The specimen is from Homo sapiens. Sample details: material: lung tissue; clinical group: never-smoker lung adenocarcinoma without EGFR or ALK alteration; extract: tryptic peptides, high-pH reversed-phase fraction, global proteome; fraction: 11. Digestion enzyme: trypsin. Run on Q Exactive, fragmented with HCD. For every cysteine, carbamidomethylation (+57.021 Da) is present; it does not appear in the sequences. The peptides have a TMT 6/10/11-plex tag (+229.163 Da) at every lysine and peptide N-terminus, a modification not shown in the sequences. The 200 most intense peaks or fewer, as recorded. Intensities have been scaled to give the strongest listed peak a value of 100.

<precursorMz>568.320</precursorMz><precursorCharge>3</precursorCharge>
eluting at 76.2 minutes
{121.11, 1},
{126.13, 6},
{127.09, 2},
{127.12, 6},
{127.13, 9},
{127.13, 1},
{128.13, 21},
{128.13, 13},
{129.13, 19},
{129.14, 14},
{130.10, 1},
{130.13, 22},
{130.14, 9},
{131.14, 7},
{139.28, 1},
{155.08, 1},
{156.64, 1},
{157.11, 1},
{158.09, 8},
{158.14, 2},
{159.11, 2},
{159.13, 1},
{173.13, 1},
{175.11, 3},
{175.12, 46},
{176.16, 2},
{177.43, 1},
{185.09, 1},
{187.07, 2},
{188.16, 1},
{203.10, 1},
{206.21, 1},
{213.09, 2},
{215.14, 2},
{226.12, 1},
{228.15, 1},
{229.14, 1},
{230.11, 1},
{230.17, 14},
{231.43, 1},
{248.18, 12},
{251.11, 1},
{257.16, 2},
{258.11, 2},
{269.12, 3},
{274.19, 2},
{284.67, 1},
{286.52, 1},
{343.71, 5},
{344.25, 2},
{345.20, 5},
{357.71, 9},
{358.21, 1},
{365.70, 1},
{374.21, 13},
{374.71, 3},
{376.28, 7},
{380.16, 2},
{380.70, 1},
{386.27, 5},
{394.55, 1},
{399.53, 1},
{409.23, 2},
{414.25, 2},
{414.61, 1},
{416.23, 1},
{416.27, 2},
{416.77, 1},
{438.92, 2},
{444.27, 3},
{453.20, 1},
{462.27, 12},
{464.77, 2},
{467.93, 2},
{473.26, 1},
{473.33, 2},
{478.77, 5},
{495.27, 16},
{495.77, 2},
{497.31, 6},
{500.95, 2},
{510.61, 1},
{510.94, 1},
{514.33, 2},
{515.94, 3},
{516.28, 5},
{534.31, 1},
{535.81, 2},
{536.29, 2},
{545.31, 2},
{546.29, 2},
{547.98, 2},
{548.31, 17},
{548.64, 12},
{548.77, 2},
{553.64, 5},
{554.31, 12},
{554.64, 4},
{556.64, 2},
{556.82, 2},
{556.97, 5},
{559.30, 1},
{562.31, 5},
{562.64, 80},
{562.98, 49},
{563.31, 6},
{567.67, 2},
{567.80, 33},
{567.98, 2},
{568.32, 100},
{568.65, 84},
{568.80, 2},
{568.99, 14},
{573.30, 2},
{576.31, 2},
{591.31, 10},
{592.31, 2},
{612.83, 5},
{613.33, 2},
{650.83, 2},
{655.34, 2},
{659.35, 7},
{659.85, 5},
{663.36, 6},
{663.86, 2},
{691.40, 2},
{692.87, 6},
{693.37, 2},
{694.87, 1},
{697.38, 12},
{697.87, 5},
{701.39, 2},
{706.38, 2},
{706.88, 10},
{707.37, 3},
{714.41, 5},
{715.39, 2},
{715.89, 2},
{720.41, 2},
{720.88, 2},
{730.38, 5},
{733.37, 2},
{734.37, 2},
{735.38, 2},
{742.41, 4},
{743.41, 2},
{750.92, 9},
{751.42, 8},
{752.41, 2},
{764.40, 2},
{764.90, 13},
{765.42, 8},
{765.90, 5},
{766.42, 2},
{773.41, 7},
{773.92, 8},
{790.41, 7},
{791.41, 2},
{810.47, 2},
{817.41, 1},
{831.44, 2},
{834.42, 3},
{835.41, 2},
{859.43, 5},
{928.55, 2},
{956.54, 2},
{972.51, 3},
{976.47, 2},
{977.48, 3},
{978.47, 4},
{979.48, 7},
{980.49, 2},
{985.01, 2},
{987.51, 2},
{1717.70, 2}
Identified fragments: 175.12 y1, 274.19 y2, 462.27 y4, 591.31 y5, 374.21 y6²⁺, 495.27 y8²⁺, 659.35 y11²⁺, 386.27 b1, 514.33 b2, 714.41 b4, 357.71 b4²⁺, 414.25 b5²⁺, 956.54 b6, 478.77 b6²⁺, 556.82 b7²⁺, 715.39 b10²⁺, 157.11 y1-H2O, 158.09 y1-NH3, 257.16 y2-NH3, 573.30 y5-H2O, 730.38 y6-NH3, 365.70 y6-NH3²⁺, 859.43 y7-NH3, 972.51 y8-NH3, 650.83 y11-NH3²⁺, 497.31 b2-NH3, 284.67 b3-NH3²⁺, 697.38 b4-NH3, 810.47 b5-NH3, 548.31 b7-NH3²⁺, 612.83 b8-NH3²⁺, 663.36 b9-NH3²⁺, 706.38 b10-H2O²⁺, 706.88 b10-NH3²⁺, 928.55 a6, 562.31 prec-H2O³⁺, 562.64 prec-NH3³⁺, 568.32 prec³⁺, 230.17 tag ion, 126.13 tag reporter, 127.12 tag reporter, 127.13 tag reporter, 127.13 tag reporter, 128.13 tag reporter, 128.13 tag reporter, 129.13 tag reporter, 129.14 tag reporter, 130.13 tag reporter, 130.14 tag reporter, 131.14 tag reporter, 358.21 b4²⁺+i, 374.71 y6²⁺+i, 495.77 y8²⁺+i, 562.98 prec-NH3³⁺+i, 563.31 prec-NH3³⁺+2i, 568.65 prec³⁺+i, 568.99 prec³⁺+2i, 592.31 y5+i, 613.33 b8-NH3²⁺+i, 659.85 y11²⁺+i, 663.86 b9-NH3²⁺+i, 715.89 b10²⁺+i
Candidate sequences:
1) RQAEIERETSVR: 99%
Explained intensity: 67%; Cleavages seen: 9 of 11; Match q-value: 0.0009; Protein match: LIM domain only protein 7 (LMO7, Q8WWI1); Species: Homo sapiens; Order taken from the database: A3-E4, T9-S10